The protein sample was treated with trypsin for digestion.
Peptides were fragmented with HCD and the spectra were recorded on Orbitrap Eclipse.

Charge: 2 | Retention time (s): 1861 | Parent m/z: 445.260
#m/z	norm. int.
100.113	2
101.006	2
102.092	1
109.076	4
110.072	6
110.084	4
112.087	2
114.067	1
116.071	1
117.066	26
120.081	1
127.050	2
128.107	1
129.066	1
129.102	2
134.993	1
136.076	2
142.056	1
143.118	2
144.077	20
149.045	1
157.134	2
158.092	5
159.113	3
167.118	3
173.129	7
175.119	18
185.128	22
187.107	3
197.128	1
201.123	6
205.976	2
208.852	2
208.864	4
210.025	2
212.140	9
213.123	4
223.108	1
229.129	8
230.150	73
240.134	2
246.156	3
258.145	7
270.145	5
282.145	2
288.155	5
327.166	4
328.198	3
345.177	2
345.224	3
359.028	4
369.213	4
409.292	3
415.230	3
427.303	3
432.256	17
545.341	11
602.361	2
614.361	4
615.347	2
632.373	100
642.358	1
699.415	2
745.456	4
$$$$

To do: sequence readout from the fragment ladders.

With a charge of 2+, the precursor at m/z 445.260 amounts to 888.505 Da as a neutral molecule.

y series (read from the C-terminus; start 19.018, water plus a proton):
y1 175.119: +156.101 = R
y2 246.156: +71.037 = A
y3 345.224: +99.068 = V
y4 432.256: +87.032 = S
y5 545.341: +113.085 = L/I
y6 632.373: +87.032 = S
y7 745.456: +113.083 = L/I
Remaining mass between the last y ion and MH+: 144.06 = S with the terminal +57.02

From a start of one proton (1.007), the b ions read from the N-terminal end:
b2 258.145: +257.138 = perhaps E + K, or R + T (order unknown)
b3 345.177: +87.032 = S

We match the spectrum to [+57.0215]-SISISVAR, calculated mass 888.503 Da. The masses do not tell L from I, so that choice is not read from the ladders.

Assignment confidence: 85%
What each peak is: Imm-R-NH3 = 112.087, a1 = 117.066, y1-NH3 = 158.092, int. SV-CO = 159.113, int. IS-CO = 173.129, y1 = 175.119, int. SV = 187.107, int. IS = 201.123, y2-NH3 = 229.129, a2 = 230.150, b2-H2O = 240.134, y2 = 246.156, b2 = 258.145, int. SIS-H2O = 270.145, int. SIS = 288.155, b3-H2O = 327.166, y3-NH3 = 328.198, b3 = 345.177, y3 = 345.224, y4-NH3 = 415.230, y4 = 432.256, y5 = 545.341, y6-H2O = 614.361, y6-NH3 = 615.347, y6 = 632.373, y7 = 745.456